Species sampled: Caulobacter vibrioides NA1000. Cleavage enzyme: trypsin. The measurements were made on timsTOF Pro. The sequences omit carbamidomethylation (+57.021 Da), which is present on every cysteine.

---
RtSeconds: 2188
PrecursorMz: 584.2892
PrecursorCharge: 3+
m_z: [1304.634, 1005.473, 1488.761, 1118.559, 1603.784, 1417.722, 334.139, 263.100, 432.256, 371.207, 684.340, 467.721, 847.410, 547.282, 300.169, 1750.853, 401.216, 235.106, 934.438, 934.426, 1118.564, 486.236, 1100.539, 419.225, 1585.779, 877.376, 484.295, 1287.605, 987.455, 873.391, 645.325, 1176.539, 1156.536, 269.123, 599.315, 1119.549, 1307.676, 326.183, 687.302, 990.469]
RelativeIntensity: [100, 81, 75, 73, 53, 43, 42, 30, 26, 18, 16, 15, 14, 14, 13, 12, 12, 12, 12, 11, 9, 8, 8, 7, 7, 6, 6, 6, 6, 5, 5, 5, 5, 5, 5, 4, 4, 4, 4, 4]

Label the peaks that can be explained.
y3 +ERK 432.256
y4 +D 547.282
y5 +H 684.340
y6 +Y 847.410
y7 +S 934.438
y7^2 467.721
y8 +A 1005.473
y9 +L 1118.559
y10 +W 1304.634
y11 +L 1417.722
y12 +A 1488.761
y13 +D 1603.784
b2 +FD 263.100
b3 +A 334.139
y8-H2O 987.455
y9-H2O 1100.539
y10-NH3 1287.605
y13-H2O 1585.779
a2 235.106
precursor 1750.853
int LW 300.169
int ALW 371.207
int DALW 486.236

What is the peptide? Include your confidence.
FDALWLASYHDERK
P(correct): 0.99

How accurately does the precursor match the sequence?
The deviation from the calculated m/z of 584.2898 is -1.0 ppm.

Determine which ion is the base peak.
Peak m/z 1304.634 -> y10: the last 10 residues (WLASYHDERK), charge 1+.

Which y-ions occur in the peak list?
y3, y4, y5, y6, y7, y8, y9, y10, y11, y12 and y13.